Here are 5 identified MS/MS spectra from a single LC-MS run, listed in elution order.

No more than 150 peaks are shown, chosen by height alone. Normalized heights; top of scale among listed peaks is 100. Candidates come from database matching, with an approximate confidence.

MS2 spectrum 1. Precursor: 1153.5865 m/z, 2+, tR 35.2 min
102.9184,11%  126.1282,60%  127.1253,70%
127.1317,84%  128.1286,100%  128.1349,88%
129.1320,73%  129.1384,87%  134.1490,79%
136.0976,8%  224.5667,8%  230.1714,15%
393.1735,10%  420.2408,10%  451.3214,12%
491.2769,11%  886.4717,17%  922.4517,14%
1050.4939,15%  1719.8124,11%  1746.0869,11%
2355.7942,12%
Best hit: [TMTpro]-DATSNEQQELFC[Carbamidomethyl]QK[TMTpro], probability 0.90
Elemental formula: C85[13C]14H158N22[15N]4O34S; Backbone bonds with an ion: 6 of 13; Protein match: Serine/threonine-protein phosphatase 2A 56 kDa regulatory subunit alpha isoform (Ppp2r5a, Q6PD03); Neutral mass: 2305.158 Da; Order taken from the database: T3-E6, Q8-L10, F11-Q13
Peak identities: tag reporter = 126.1282, tag reporter = 127.1253, tag reporter = 127.1317, tag reporter = 128.1286, tag reporter = 128.1349, tag reporter = 129.1320, tag reporter = 129.1384, tag reporter = 134.1490, b1+ = 420.2408, y1+ = 451.3214, b2+ = 491.2769, y4+ = 886.4717, b6+ = 922.4517, b7+ = 1050.4939

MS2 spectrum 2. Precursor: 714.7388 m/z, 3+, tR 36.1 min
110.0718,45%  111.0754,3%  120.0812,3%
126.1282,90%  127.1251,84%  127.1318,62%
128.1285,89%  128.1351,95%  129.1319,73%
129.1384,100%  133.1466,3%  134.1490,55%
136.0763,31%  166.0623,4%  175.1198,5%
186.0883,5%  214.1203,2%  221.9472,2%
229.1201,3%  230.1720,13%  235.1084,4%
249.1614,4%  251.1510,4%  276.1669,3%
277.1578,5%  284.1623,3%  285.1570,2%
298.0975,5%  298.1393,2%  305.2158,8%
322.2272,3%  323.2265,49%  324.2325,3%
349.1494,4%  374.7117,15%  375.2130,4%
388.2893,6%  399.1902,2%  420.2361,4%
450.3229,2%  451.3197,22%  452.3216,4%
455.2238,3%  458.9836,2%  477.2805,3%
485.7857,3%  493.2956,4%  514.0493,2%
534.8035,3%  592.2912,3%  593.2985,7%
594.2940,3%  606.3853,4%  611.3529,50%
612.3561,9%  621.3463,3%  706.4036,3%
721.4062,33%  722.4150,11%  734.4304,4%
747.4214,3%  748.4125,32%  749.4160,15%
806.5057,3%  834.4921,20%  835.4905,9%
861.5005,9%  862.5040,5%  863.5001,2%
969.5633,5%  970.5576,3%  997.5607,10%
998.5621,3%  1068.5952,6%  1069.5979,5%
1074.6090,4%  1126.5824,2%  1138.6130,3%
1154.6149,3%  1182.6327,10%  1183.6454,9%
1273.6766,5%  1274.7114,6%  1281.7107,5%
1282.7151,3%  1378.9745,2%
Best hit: [TMTpro]-TSLDLYANVIHC[Carbamidomethyl]K[TMTpro], probability 0.99
Elemental formula: C83[13C]14H158N20[15N]4O27S; Backbone bonds with an ion: 11 of 12; Protein match: Isocitrate dehydrogenase [NAD] subunit gamma 1, mitochondrial (Idh3g, P70404); Neutral mass: 2141.195 Da; Order taken from the database: T1-S2
Peak identities: H immonium = 110.0718, H immonium isotope = 111.0754, tag reporter = 126.1282, tag reporter = 127.1251, tag reporter = 127.1318, tag reporter = 128.1285, tag reporter = 128.1351, tag reporter = 129.1319, tag reporter = 129.1384, tag reporter = 133.1466, tag reporter = 134.1490, Y immonium = 136.0763, int. AN = 186.0883, int. NV = 214.1203, int. LD = 229.1201, int. YA = 235.1084, int. LY-CO = 249.1614, int. IH = 251.1510, int. LY = 277.1578, int. ANV = 285.1570, int. HC[Carbamidomethyl] = 298.0975, whole tag = 305.2158, int. YAN = 349.1494, y3++ = 374.7117, y3++ isotope = 375.2130, y1+ = 451.3197, y1+ isotope = 452.3216, b2+ = 493.2956, b3+ = 606.3853, y2+ = 611.3529, y2+ isotope = 612.3561, b4+ = 721.4062, b4+ isotope = 722.4150, y3+ = 748.4125, y3+ isotope = 749.4160, b5+ = 834.4921, b5+ isotope = 835.4905, y4+ = 861.5005, y4+ isotope = 862.5040, y4+ 2nd isotope = 863.5001, a6+ = 969.5633, b6+ = 997.5607, b6+ isotope = 998.5621, b7+ = 1068.5952, b7+ isotope = 1069.5979, y6+ = 1074.6090, b8+ = 1182.6327, b8+ isotope = 1183.6454, b9+ = 1281.7107, b9+ isotope = 1282.7151

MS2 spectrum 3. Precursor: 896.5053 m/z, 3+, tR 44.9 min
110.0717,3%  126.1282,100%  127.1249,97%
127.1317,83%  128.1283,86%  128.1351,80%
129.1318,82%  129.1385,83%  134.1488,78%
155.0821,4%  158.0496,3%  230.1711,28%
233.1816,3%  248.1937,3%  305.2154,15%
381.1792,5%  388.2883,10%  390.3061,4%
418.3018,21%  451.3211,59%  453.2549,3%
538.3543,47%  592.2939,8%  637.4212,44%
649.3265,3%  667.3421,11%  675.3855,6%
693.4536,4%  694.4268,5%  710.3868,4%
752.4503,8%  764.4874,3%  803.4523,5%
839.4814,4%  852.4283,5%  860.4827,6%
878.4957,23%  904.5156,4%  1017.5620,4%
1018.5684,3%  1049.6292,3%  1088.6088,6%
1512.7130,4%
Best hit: [TMTpro]-LPC[Carbamidomethyl]QTLAPGPELGPSTAELK[TMTpro], probability 0.90
Elemental formula: C107[13C]14H201N25[15N]4O36S; Backbone bonds with an ion: 9 of 19; Protein match: LIM domain-containing protein 1 (Limd1, Q9QXD8); Neutral mass: 2686.494 Da; Order taken from the database: P2-C3, T5-L6, P8-G13, P14-T16, E18-L19
Peak identities: tag reporter = 126.1282, tag reporter = 127.1249, tag reporter = 127.1317, tag reporter = 128.1283, tag reporter = 128.1351, tag reporter = 129.1318, tag reporter = 129.1385, tag reporter = 134.1488, whole tag = 305.2154, int. PGPE = 381.1792, a1+ = 390.3061, b1+ = 418.3018, y1+ = 451.3211, b3+ = 675.3855, y3+ = 693.4536, y4+ = 764.4874, b4+ = 803.4523, b6+ = 1017.5620, b6+ isotope = 1018.5684, y7+ = 1049.6292, b7+ = 1088.6088

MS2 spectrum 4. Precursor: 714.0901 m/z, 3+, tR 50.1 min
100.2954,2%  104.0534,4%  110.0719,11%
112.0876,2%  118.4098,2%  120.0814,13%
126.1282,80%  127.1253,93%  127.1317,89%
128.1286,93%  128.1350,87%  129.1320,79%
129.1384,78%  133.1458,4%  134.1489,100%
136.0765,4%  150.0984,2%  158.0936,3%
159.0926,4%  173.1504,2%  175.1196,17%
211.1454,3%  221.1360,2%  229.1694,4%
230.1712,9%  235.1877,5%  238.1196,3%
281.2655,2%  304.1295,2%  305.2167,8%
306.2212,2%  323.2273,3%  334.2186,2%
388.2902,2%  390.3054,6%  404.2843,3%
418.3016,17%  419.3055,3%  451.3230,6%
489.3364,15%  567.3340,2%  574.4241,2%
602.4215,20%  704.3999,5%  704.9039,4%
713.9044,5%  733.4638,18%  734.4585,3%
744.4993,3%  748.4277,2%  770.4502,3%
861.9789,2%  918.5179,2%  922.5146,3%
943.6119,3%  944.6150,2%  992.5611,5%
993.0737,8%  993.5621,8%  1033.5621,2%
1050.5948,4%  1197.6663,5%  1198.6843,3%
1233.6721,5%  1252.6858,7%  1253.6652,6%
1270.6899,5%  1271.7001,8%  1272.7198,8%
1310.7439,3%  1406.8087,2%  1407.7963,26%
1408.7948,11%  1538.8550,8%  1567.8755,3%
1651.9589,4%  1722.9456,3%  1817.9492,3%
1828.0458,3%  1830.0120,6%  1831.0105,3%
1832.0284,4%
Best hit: [TMTpro]-IALMPLFQAEK[TMTpro]DR, probability 0.99
Elemental formula: C85[13C]14H164N20[15N]4O25S; Backbone bonds with an ion: 9 of 12; Protein match: NADH dehydrogenase [ubiquinone] 1 alpha subcomplex subunit 13 (Ndufa13, Q9ERS2); Neutral mass: 2139.248 Da; Order taken from the database: A9-D12
Peak identities: M immonium = 104.0534, R-NH3 immonium = 112.0876, F immonium = 120.0814, tag reporter = 126.1282, tag reporter = 127.1253, tag reporter = 127.1317, tag reporter = 128.1286, tag reporter = 128.1350, tag reporter = 129.1320, tag reporter = 129.1384, tag reporter = 133.1458, tag reporter = 134.1489, y1-NH3+ = 158.0936, y1+ = 175.1196, int. PL = 211.1454, whole tag = 305.2167, whole tag isotope = 306.2212, a1+ = 390.3054, b1+ = 418.3016, b1+ isotope = 419.3055, b2+ = 489.3364, a3+ = 574.4241, b3+ = 602.4215, y9++ = 704.3999, y9++ isotope = 704.9039, b4+ = 733.4638, y12++ = 861.9789, y5+ = 922.5146, b6+ = 943.6119, b6+ isotope = 944.6150, y6-NH3+ = 1033.5621, y6+ = 1050.5948, y7+ = 1197.6663, b9-NH3+ = 1272.7198, y8+ = 1310.7439, y9+ = 1407.7963, y9+ isotope = 1408.7948, y10+ = 1538.8550, y12+ = 1722.9456

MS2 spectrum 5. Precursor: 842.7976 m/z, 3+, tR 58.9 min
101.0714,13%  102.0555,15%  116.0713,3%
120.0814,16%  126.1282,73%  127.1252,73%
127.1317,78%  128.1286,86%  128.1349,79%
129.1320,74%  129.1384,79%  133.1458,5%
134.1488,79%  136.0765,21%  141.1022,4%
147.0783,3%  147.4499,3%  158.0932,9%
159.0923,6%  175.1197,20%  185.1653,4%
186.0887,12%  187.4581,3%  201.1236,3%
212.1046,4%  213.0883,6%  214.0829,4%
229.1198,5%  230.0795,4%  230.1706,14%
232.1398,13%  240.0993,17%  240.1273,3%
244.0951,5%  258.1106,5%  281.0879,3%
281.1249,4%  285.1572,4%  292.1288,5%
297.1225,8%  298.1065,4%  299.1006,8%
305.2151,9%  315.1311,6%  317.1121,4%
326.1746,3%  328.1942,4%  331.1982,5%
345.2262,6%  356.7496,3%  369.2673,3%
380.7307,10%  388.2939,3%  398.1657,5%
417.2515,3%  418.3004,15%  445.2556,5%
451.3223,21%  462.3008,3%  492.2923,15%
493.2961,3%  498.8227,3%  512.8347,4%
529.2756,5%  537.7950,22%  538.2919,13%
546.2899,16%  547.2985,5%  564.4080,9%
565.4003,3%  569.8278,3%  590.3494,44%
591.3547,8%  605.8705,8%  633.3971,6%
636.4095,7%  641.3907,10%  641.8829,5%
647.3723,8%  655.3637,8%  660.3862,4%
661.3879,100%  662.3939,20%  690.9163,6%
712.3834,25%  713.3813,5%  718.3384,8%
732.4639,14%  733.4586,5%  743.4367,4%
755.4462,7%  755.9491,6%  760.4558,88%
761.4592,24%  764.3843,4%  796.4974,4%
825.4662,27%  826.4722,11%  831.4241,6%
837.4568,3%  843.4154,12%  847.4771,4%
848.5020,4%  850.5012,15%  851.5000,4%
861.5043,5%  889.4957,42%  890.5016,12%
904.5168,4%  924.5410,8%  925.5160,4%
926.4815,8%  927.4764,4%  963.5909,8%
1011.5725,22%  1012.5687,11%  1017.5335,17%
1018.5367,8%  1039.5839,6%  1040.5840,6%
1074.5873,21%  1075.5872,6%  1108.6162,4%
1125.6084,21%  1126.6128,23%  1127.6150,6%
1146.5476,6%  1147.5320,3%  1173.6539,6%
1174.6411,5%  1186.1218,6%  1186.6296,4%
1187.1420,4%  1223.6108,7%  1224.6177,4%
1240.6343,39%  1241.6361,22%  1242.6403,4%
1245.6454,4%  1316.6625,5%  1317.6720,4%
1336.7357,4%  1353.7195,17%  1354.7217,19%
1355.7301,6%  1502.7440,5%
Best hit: [TMTpro]-K[TMTpro]WTWAVEWLGDELER, probability 0.90
Elemental formula: C106[13C]14H178N24[15N]4O31; Backbone bonds with an ion: 12 of 14; Protein match: Ubiquitin carboxyl-terminal hydrolase 9X (Usp9x, P70398); Neutral mass: 2525.371 Da; Order taken from the database: G10-D11, L13-E14
Peak identities: E immonium = 102.0555, tag reporter = 126.1282, tag reporter = 127.1252, tag reporter = 127.1317, tag reporter = 128.1286, tag reporter = 128.1349, tag reporter = 129.1320, tag reporter = 129.1384, tag reporter = 133.1458, tag reporter = 134.1488, y1-NH3+ = 158.0932, W immonium = 159.0923, y1+ = 175.1197, whole tag = 305.2151, b1++ = 369.2673, y3+ = 417.2515, b2++ = 462.3008, b3++ = 512.8347, y4-NH3+ = 529.2756, y4+ = 546.2899, y4+ isotope = 547.2985, b4++ = 605.8705, b5++ = 641.3907, b6++ = 690.9163, y6+ = 718.3384, b7++ = 755.4462, b7++ isotope = 755.9491, y7+ = 831.4241, b10-H2O++ = 924.5410, y9+ = 1146.5476, y11+ = 1316.6625, y11+ isotope = 1317.6720, y12+ = 1502.7440
Probably mixed in: [TMTpro]-LGDAVEQGVINNSVLGYFIGR (3+, m/z 842.46): y2+ = 232.1398, y3+ = 345.2262, y4+ = 492.2923, b3+ = 590.3494, y5+ = 655.3637, b4+ = 661.3879, y6+ = 712.3834, b5+ = 760.4558, y7+ = 825.4662, b6+ = 889.4957, y9+ = 1011.5725, b8+ = 1074.5873, y10+ = 1125.6084, b9+ = 1173.6539

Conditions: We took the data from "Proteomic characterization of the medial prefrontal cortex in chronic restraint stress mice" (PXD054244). Organism: Mus musculus. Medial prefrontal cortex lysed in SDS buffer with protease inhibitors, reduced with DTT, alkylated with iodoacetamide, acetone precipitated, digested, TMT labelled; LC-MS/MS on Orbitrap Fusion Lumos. Sample conditions: material: medial prefrontal cortex. The digest was prepared with trypsin. Spectra were acquired on Orbitrap Fusion Lumos.